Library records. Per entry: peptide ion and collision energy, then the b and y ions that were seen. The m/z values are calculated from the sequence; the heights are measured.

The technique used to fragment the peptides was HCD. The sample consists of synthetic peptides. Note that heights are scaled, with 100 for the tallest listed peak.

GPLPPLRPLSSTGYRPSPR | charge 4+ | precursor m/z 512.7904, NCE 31
<peaks>
155.081[46.0] <b2>,
175.119[7.7] <y1>,
259.145[1.1] <y6+++>,
268.166[4.4] <b3>,
272.172[29.3] <y2>,
278.152[1.8] <y7+++>,
365.218[1.1] <b4>,
388.214[0.4] <y6++>,
439.902[0.3] <y12+++>,
462.271[0.5] <b5>,
471.300[0.4] <b9++>,
491.936[1.3] <y13+++>,
510.765[0.5] <y9++>,
529.630[2.1] <y14+++>,
561.981[20.3] <y15+++>,
594.332[100.0] <y16+++>,
610.823[0.1] <y11++>,
632.027[13.4] <y17+++>,
659.349[3.7] <y12++>,
718.898[0.1] <b14++>,
947.536[0.2] <y17++>
</peaks>

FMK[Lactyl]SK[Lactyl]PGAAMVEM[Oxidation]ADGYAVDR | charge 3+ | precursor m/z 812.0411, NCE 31
<peaks>
175.119[100.0] <y1>,
279.116[1.4] <b2>,
290.146[15.9] <y2>,
389.214[27.3] <y3>,
432.220[4.0] <b6++>,
460.251[28.9] <y4>,
460.731[26.2] <b7++>,
479.232[57.8] <b3>,
496.250[36.9] <b8++>,
507.221[1.8] <y9++>,
531.768[20.6] <b9++>,
566.264[20.7] <b4>,
597.288[4.3] <b10++>,
621.277[3.3] <y11++>,
623.315[31.9] <y5>,
680.336[58.3] <y6>,
722.316[1.8] <y13++>,
766.380[30.3] <b5>,
795.363[72.1] <y7>,
820.380[7.0] <b14++>,
834.871[6.3] <y16++>,
863.433[2.9] <b6>,
866.400[70.8] <y8>,
920.455[19.9] <b7>,
978.445[10.0] <y18++>,
991.492[23.9] <b8>,
1013.436[39.1] <y9>,
1023.454[3.8] <b18++>,
1062.529[33.7] <b9>,
1142.478[52.2] <y10>,
1193.569[4.7] <b10>,
1241.547[17.2] <y11>,
1443.624[2.1] <y13>
</peaks>

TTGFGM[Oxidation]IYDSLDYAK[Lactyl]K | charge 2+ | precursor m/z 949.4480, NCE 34
<peaks>
147.113[26.3] <y1>,
203.103[19.7] <b2>,
260.124[15.1] <b3>,
347.229[100.0] <y2>,
418.266[40.5] <y3>,
464.214[5.4] <b5>,
581.329[51.9] <y4>,
611.249[6.1] <b6>,
696.356[32.3] <y5>,
809.440[8.1] <y6>,
896.472[33.4] <y7>,
1011.499[43.0] <y8>,
1174.563[83.3] <y9>,
1287.647[28.8] <y10>,
1434.682[4.6] <y11>,
1491.704[8.9] <y12>
</peaks>

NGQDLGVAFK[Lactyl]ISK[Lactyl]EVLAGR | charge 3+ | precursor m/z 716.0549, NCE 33
<peaks>
172.072[2.6] <b2>,
175.119[18.8] <y1>,
232.140[20.6] <y2>,
303.178[29.8] <y3>,
416.262[35.3] <y4>,
422.748[2.5] <y7++>,
466.264[3.4] <y8++>,
515.330[33.7] <y5>,
622.864[1.5] <y10++>,
644.373[47.2] <y6>,
844.489[27.9] <y7>,
931.521[100.0] <y8>,
1044.605[52.9] <y9>,
1244.721[10.5] <y10>,
1391.789[4.2] <y11>,
1462.826[1.5] <y12>
</peaks>